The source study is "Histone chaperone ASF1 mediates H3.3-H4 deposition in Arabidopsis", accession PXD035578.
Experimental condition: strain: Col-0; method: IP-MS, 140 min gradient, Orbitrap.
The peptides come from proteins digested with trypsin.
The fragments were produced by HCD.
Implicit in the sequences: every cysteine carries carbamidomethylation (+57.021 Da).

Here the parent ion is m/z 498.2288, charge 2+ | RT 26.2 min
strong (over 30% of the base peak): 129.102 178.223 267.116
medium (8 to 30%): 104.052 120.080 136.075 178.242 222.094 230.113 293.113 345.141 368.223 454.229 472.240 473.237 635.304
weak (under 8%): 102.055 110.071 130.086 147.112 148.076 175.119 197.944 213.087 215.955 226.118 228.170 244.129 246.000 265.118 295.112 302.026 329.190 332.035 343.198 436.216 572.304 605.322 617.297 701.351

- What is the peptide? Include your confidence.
  MYEVKDPN
Estimated confidence: almost certain, 99%

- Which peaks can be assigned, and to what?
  {"102.055": "Imm-E", "104.052": "Imm-M", "136.075": "Imm-Y", "213.087": "y2-17", "230.113": "y2", "267.116": "a2", "295.112": "b2", "343.198": "int. VKD", "345.141": "y3", "472.240": "int. EVKD", "473.237": "y4", "572.304": "y5", "701.351": "y6"}

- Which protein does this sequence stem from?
  Small ribosomal subunit protein eS24z (RPS24A, Q9SS17), residues 48 to 55; it is shared, with other genes numbering 3.

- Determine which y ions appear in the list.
  y2, y3, y4, y5 and y6.

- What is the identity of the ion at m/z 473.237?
  m/z 473.237 is due to y4, that is, the last 4 residues (KDPN), charge 1+.

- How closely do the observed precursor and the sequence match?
  The m/z calculates to 498.2288, so the error is +0.1 ppm.